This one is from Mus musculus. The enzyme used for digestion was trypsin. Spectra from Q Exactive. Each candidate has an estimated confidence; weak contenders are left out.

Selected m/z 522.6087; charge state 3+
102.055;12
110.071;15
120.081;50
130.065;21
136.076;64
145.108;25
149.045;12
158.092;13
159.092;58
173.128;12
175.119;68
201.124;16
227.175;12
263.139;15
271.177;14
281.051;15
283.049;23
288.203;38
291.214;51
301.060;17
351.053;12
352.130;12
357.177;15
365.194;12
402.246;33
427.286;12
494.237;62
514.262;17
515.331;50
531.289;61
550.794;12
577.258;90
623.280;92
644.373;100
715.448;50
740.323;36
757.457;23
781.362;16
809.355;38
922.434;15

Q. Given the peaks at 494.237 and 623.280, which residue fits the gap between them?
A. The gap comes to 129.043. The residue that fits is glutamate (E), residue mass 129.043.

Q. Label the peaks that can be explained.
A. 175.119 [y1 +R]; 288.203 [y2 +I]; 531.289 [y4 +NE]; 644.373 [y5 +L]; 757.457 [y6 +L]; 365.194 [b2 +(+144.10)-GY]; 494.237 [b3 +E]; 623.280 [b4 +E]; 809.355 [b5 +W]; 158.092 [y1-NH3]; 271.177 [y2-NH3]; 514.262 [y4-NH3]; 781.362 [a5]; 227.175 [int LL]; 357.177 [int LNE]; 102.055 [immonium E]; 136.076 [immonium Y]; 159.092 [immonium W]; 145.108 [cleaved tag]

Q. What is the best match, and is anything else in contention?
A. (+144.10)-GYEEWLLNEIR
How sure: near certain
Next best: none

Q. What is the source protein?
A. Alpha-actinin-1 (Actn1, Q7TPR4), residues 377 to 387 (not unique: other genes encoding it, 2).

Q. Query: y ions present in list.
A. y1, y2, y4, y5 and y6.

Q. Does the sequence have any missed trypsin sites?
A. No site was missed.

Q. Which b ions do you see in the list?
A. b2, b3, b4 and b5.